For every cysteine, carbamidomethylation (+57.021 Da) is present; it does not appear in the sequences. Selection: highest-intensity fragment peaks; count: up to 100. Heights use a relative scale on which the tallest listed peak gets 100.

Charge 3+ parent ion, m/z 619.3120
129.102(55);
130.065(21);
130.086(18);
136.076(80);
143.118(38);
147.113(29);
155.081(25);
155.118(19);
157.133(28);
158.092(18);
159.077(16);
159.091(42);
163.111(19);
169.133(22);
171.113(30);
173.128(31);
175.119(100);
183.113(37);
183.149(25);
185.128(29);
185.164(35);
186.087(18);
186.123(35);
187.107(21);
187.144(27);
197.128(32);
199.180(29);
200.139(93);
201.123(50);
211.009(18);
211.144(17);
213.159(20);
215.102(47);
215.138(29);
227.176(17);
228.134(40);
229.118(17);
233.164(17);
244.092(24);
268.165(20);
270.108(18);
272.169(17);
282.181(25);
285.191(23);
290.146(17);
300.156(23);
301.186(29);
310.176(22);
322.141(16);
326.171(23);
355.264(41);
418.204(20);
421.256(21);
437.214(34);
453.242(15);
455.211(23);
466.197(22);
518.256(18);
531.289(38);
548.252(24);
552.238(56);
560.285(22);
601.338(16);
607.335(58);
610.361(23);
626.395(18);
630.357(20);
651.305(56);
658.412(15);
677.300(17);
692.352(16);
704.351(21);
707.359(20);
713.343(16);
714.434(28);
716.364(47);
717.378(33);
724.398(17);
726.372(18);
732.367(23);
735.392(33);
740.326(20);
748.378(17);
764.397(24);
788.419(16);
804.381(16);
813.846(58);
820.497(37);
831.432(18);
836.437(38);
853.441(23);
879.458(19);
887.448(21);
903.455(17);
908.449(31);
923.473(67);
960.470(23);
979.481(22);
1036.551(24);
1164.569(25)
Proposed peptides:
1. [Gln->pyro-Glu]-QVVDPGIGQAGSLVDFDR (99%)
Elemental formula: C81H126N22O28
Monoisotopic mass: 1854.9112 Da
Cleavages seen: 11 of 17
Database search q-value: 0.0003
Neutral mass: 1854.914 Da
Order taken from the database: Q1-V3, P5-I7, G8-Q9, G11-S12
Peak annotations: 175.119 [y1], 290.146 [y2], 437.214 [y3], 552.238 [y4], 651.305 [y5], 764.397 [y6], 908.449 [y8], 979.481 [y9], 1164.569 [y11], 716.364 [y14^2], 310.176 [b3], 692.352 [b7], 158.092 [y1-NH3], 707.359 [y14-H2O^2], 183.113 [a2], 282.181 [a3], 228.134 [GIG internal], 268.165 [PGI internal], 270.108 [DPG internal], 453.242 [PGIGQ internal]
Probably co-isolated: GKVPVEPLLSTQWFVR (3+), giving 186.123 [b2], 285.191 [b3], 421.256 [y3], 607.335 [y4], 735.392 [y5], 820.497 [b8], 836.437 [y6], 923.473 [y7], 1036.551 [y8]

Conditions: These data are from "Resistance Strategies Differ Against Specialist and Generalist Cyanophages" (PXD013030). Experimental condition: organism: Synechococcus; treatment: cyanophage infection. Digestion: trypsin. Setup: Q Exactive, HCD.